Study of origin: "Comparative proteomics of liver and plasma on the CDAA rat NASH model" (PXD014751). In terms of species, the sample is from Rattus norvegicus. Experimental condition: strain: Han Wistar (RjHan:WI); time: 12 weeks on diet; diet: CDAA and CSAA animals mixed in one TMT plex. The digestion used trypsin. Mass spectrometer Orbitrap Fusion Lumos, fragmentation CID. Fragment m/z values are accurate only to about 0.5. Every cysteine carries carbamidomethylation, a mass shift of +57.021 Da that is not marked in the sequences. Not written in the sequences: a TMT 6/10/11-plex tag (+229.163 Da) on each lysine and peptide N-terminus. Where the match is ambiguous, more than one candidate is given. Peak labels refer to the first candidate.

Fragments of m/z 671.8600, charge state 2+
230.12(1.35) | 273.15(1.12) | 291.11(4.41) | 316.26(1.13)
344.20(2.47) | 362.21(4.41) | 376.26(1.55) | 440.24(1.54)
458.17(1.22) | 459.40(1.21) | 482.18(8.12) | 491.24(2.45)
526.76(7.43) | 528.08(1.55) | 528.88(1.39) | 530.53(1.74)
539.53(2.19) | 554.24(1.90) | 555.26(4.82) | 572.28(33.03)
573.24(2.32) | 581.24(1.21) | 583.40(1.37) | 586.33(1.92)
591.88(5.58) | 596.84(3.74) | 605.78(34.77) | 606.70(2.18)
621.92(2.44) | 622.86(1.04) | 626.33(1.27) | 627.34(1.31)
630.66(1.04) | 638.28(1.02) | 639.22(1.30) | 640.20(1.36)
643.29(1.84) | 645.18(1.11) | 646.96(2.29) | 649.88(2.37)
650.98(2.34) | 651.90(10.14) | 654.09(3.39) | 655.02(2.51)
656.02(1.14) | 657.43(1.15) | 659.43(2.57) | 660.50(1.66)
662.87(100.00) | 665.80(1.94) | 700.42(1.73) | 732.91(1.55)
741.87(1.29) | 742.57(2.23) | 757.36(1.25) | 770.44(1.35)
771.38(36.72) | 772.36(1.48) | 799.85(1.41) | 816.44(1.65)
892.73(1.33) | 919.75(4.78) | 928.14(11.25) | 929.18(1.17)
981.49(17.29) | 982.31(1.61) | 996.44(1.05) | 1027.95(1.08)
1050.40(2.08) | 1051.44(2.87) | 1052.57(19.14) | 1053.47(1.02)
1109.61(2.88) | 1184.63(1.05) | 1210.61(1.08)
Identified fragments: y3 at 291.11, y4-H2O at 344.20, y4 at 362.21, y6-NH3 at 555.26, y6 at 572.28, y6 iso1 at 573.24, precursor-H2O^2 at 662.87, b6 at 771.38, b6 iso1 at 772.36, b8 at 981.49, b8 iso1 at 982.31, b9 at 1052.57, b9 iso1 at 1053.47, b10 at 1109.61
Sequences that fit:
1. LDQGGAPLAGTN 99%
Monoisotopic mass: 1341.7091 Da; Precursor mass error: -2.7 ppm; Share of listed intensity explained: 57%; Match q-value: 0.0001; Cleavage: one end was not made by the enzyme; Order taken from the database: L1-A6, P7-L8, T11-N12